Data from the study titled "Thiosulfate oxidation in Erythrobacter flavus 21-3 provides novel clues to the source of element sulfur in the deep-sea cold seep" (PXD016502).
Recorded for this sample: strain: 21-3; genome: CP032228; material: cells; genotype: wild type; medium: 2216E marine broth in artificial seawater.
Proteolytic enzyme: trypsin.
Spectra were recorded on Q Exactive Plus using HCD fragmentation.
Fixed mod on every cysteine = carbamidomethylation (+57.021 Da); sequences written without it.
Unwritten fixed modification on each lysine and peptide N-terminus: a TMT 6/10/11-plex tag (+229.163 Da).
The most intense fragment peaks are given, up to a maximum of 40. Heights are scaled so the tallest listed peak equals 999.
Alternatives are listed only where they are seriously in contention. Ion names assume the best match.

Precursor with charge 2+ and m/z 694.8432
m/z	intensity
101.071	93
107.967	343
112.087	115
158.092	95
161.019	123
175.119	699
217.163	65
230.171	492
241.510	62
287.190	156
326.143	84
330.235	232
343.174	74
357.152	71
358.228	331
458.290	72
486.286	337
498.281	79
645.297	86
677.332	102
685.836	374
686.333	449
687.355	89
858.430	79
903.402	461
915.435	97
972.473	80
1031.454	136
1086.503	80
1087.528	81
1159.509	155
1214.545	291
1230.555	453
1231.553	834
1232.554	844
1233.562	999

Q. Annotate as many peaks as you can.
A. y1 at 175.119; cleaved tag at 230.171; y12 at 903.402; parent-NH3++ at 686.333; parent-H2O++ at 685.836; b3 at 486.286; b2 at 358.228; a2 at 330.235; b1 at 287.190; y13 at 1031.454; imm. R-NH3 at 112.087; b10 at 915.435; y1-NH3 at 158.092; imm. Q at 101.071; b6 at 687.355; y8 at 645.297; b13 at 1086.503; b11 at 972.473; b9 at 858.430; y3-NH3 at 343.174; a3 at 458.290

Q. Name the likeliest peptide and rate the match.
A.
1) GAQGGSGGGGGGGQR | 99%

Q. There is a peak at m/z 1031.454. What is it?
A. Peak at m/z 1031.454, assigned y13: the last 13 residues (QGGSGGGGGGGQR), charge 1+.

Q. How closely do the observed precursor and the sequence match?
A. Theoretical m/z = 694.8450, thus error = -2.7 ppm.

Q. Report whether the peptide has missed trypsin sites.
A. The peptide contains none.

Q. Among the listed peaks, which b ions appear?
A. b1, b2, b3, b6, b9, b10, b11 and b13.